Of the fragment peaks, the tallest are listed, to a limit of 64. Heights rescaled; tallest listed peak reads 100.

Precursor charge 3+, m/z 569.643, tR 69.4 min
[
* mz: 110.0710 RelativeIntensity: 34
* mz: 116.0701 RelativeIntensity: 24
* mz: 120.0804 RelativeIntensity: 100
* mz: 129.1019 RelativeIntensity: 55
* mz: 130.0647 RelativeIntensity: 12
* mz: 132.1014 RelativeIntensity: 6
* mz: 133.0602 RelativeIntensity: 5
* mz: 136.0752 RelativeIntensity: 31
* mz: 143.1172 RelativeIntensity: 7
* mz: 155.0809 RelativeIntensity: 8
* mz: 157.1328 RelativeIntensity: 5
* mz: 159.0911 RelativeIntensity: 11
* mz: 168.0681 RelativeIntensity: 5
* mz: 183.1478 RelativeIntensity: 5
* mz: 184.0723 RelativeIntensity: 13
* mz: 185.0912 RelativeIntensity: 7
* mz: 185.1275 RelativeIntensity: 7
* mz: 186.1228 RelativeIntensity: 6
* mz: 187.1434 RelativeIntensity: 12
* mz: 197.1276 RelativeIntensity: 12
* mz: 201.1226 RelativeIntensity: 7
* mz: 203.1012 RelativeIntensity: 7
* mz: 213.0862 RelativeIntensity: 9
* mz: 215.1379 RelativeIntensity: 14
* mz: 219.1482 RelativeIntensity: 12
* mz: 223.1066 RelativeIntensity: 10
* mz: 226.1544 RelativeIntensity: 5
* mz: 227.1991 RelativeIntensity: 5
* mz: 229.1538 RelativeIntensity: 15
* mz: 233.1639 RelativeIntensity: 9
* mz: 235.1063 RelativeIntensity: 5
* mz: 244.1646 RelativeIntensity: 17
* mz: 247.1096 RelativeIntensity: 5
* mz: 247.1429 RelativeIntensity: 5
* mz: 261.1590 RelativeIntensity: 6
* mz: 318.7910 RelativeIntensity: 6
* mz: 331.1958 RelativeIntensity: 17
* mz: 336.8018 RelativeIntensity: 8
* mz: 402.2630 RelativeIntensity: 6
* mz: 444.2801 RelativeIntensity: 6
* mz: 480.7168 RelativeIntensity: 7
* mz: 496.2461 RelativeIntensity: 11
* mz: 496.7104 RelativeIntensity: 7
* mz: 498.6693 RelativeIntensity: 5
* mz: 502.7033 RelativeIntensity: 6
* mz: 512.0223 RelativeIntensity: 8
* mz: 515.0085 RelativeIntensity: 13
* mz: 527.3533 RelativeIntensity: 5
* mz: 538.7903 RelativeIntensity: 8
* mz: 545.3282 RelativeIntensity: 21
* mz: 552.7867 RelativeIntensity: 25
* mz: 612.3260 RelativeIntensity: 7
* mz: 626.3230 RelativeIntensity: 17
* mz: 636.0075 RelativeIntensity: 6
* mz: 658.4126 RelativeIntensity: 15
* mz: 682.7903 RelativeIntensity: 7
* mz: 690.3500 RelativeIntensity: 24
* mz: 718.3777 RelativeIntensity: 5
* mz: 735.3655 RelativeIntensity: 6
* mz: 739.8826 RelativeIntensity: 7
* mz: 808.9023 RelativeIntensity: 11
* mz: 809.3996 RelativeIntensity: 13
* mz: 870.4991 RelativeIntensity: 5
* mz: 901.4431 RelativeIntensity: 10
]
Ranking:
1. HARDFHINLFQVLP, fairly confident, 90%
Mods: none
Chemical formula: C80H119N23O19
Backbone bonds with an ion: 6 of 13
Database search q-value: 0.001
Protein match: Complement factor B (CFB, P00751)
Residues: 737-750
Interpreted peaks: 116.0701 [y1]; 229.1538 [y2]; 496.2461 [b8 2+]; 552.7867 [b9 2+]; 626.3230 [b10 2+]; 690.3500 [b11 2+]; 739.8826 [b12 2+]; 110.0710 [imm H]; 120.0804 [imm F]

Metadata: Sampled organism(s): Homo sapiens. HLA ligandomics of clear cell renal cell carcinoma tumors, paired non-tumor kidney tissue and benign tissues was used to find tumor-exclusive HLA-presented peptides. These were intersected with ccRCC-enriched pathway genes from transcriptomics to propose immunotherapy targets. Experimental condition: material: tumor tissue; clinical group: clear cell renal cell carcinoma; extract: HLA class II peptides (Tü39 and L243 immunoprecipitation). These peptides were analyzed without prior protease digestion. The spectra come from LTQ Orbitrap, and fragmentation was by HCD.